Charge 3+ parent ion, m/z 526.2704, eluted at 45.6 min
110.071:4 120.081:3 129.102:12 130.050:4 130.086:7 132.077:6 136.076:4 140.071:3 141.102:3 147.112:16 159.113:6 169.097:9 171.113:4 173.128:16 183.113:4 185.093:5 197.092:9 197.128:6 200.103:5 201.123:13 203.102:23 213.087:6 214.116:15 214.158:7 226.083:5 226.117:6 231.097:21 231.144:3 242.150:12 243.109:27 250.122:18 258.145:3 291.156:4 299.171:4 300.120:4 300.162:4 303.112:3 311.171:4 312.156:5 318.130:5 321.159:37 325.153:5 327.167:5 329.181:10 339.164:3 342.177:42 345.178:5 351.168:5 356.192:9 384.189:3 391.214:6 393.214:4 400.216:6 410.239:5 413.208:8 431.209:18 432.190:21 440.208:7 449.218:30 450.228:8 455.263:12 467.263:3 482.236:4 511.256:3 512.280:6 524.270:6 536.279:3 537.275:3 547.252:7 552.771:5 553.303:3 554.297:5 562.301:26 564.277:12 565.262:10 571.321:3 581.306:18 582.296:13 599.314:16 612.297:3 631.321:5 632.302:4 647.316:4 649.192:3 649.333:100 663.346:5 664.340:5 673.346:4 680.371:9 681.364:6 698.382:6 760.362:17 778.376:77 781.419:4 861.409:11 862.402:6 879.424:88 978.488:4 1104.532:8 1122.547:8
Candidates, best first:
* VNQIGSVTESIQACK (0.50)
* VNQIGSVTESLQACK (0.50)
Leucine and isoleucine cannot be told apart here.
Observed mass: 1575.789 Da
Explained peaks (best match):
147.112: y1
250.122: y2
321.159: y3
449.218: y4
562.301: y5
649.333: y6
778.376: y7
879.424: y8
978.488: y9
1122.547: y11
214.116: b2
342.177: b3
455.263: b4
512.280: b5
599.314: b6
698.382: b7
129.102: y1-H2O
130.086: y1-NH3
432.190: y4-NH3
631.321: y6-H2O
632.302: y6-NH3
760.362: y7-H2O
861.409: y8-H2O
862.402: y8-NH3
431.209: y8-H2O 2+
1104.532: y11-H2O
552.771: y11-H2O 2+
673.346: y13-H2O 2+
197.092: b2-NH3
325.153: b3-NH3
581.306: b6-H2O
680.371: b7-H2O
781.419: b8-H2O
571.321: a6
171.113: int IG
173.128: int VT-CO
183.113: int VT-H2O
200.103: int QA
201.123: int VT
203.102: int TE-CO
213.087: int TE-H2O
231.097: int TE
242.150: int QI
243.109: int NQ
258.145: int IGS
299.171: int QIG
300.120: int TES-H2O
303.112: int QAC
311.171: int SIQ-H2O
318.130: int TES
329.181: int SIQ
345.178: int GSVT
356.192: int NQI
400.216: int SIQA

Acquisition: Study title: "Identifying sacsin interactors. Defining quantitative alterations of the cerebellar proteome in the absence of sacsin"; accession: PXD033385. Organisms in this study: Homo sapiens and Mus musculus. Conditions of this sample: strain: C57BL/6; material: cerebellum; genotype: wild type; extract: whole tissue lysate (8 M urea); method: Orbitrap Exploris 480. The proteins underwent trypsin digestion. The peptide ions were fragmented by HCD.